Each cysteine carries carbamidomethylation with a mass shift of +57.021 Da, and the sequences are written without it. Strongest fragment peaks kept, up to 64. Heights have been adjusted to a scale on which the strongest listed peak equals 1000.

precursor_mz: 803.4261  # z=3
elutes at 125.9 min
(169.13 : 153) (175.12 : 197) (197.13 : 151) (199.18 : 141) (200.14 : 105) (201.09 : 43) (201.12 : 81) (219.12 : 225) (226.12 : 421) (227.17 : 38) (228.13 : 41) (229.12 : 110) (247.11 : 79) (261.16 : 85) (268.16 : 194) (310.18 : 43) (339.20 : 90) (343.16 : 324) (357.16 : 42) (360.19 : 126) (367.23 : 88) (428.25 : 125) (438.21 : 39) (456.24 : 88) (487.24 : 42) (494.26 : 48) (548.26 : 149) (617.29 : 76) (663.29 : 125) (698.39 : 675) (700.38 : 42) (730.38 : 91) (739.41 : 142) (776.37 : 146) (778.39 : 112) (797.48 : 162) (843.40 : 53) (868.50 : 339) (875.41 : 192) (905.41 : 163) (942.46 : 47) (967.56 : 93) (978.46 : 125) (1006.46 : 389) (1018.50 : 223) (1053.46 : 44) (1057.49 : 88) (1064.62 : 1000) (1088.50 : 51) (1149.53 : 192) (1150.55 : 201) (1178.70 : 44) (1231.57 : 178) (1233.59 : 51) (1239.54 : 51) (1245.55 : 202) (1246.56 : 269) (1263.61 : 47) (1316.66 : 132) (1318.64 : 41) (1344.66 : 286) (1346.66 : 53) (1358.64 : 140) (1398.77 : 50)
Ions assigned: y1 = 175.12; internal PVA = 268.16; internal PQL = 339.20; internal QMP = 357.16; internal PVAV = 367.23; b7²⁺ = 438.21; b4 = 487.24; y6 = 698.39; y8 = 868.50; b7 = 875.41; y9 = 967.56; a8 = 978.46; b8 = 1006.46; y10 = 1064.62; b10 = 1231.57; a11 = 1316.66; b11 = 1344.66
Peptide call: MAQRPYQMPQLPVAVPQQGLR
Confidence: very high
Could also be: none
Mods: none
Formula: C106H174N32O28S2
Monoisotopic mass: 2407.2617 Da
Precursor mass error: -2.2 ppm
Backbone bonds with an ion: 9 of 20
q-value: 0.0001
From protein: Protein TANC2 (Tanc2, A2A690)
Organism: Mus musculus

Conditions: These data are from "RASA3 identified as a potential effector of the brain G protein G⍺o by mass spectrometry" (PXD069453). The sample derives from Mus musculus. Sample conditions: material: whole brain lysate immunoprecipitate; treatment: anti-Gαo IP, GDP; dose: 100 µM nucleotide; extract: gel plug in-gel tryptic digest. Protease for the digest: trypsin. MS used: Q Exactive Plus.